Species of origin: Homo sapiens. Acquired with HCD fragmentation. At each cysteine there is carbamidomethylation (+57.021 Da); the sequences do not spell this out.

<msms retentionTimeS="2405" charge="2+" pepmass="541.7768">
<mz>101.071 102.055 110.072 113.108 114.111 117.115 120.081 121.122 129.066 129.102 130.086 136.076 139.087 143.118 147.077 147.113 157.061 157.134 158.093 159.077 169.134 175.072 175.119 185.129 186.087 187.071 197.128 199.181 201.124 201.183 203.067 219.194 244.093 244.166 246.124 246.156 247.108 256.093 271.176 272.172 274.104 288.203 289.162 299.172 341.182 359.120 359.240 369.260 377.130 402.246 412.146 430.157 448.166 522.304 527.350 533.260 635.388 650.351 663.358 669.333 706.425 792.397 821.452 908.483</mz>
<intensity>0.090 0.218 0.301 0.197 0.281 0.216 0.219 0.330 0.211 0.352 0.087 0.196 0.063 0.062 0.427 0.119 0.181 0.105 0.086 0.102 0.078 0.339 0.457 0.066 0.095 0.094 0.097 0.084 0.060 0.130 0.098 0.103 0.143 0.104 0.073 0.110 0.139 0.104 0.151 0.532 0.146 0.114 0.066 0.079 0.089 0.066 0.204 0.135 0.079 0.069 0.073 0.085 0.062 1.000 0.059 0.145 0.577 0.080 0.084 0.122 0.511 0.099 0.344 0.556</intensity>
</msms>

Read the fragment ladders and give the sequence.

From precursor m/z 541.7768 and charge 2+, the neutral mass comes to 1081.539 Da.

Here is the y series, read from the C-terminus and starting from water plus a proton (19.018):
y1 175.119: +156.101 = R
y2 246.156: +71.037 = A
y3 359.240: +113.084 = L/I
y4 522.304: +163.064 = Y
y5 635.388: +113.084 = L/I
y6 706.425: +71.037 = A
y7 821.452: +115.027 = D
y8 908.483: +87.031 = S
From: last y ion; to: whole peptide (MH+); difference: 174.06 = a mass that would fit S + S

With a proton (1.007) as the starting point, the b ladder from the N-terminus reads:
b2 175.072: +174.065 = a mass that would fit S + S
b4 377.130: +202.058 = a gap consistent with A + M, or D + S
b5 448.166: +71.036 = A

Result: <gap 174.065>SDALYLAR, incomplete where a mass is shown. L is written for L/I.

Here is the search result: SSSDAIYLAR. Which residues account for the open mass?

Gap 174.065 -> SS (174.064)
Peptide mass: 1081.540 Da (calculated).

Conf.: 0.99
Explained peaks: y4 at 522.304, y5 at 635.388, y8 at 908.483, y6 at 706.425, y1 at 175.119, a2 at 147.077, y7 at 821.452, b2 at 175.072, y3 at 359.240, immonium Y at 136.076, b2-H2O at 157.061, SDA internal at 274.104, parent-NH3^2+ at 533.260, b3-H2O at 244.093, y2 at 246.156, AI-CO internal at 157.134, SDA-H2O internal at 256.093, DA-CO internal at 159.077, SD internal at 203.067, DA internal at 187.071, y1-NH3 at 158.093, b5-H2O at 430.157, b4 at 377.130, AI internal at 185.129, b4-H2O at 359.120, b5 at 448.166